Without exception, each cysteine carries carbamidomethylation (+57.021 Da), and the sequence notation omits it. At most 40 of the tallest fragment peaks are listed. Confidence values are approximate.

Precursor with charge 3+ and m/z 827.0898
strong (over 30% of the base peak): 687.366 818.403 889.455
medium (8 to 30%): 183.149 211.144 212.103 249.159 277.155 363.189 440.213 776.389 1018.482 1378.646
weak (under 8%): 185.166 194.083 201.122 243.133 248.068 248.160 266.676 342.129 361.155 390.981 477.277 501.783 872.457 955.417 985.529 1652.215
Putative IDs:
1. YLISANNILVSCLEAMPNLDTK | 0.90
Molecular formula: C108H179N27O35S2
Explained intensity: 85%
Backbone bonds with an ion: 10 of 21
Protein match: Ppx/GppA phosphatase family protein (SAMN05444388_10119, A0A1M5FMY7)
Species: Flavobacterium johnsoniae
Observed mass: 2478.248 Da
Stretches of unproven order: Y1-L2, I3-S4, A5-N7, I8-V10, S11-L13, P17-L19, T21-K22
Identified fragments: 248.16 y_2 +TK; 363.19 y_3 +D; 687.37 y_6 +PNL; 818.40 y_7 +M; 889.46 y_8 +A; 1018.48 y_9 +E; 1378.65 y_12 +SCL; 277.16 b_2 +YL; 477.28 b_4 +IS; 776.39 b_7 +ANN; 872.46 b_8-17; 985.53 b_9-17; 249.16 a_2; 201.12 int IS; 212.10 int PN; 243.13 int LE; 248.07 int SC; 361.16 int SCL; 440.21 int PNLD

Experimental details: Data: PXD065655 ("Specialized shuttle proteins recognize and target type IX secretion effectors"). The sample was obtained from Flavobacterium johnsoniae. Sample details: strain: CJ1827 (streptomycin-resistant derivative of ATCC 17061); material: cell lysate; medium: Casitone Yeast Extract (CYE); extract: anti-GFP co-immunoprecipitation after DSSO cross-linking. Proteins were cut into peptides with trypsin. Instrument = Q Exactive Plus. These are deconvoluted peaks, so an ion of higher charge, the precursor included, can appear at its 1+ m/z.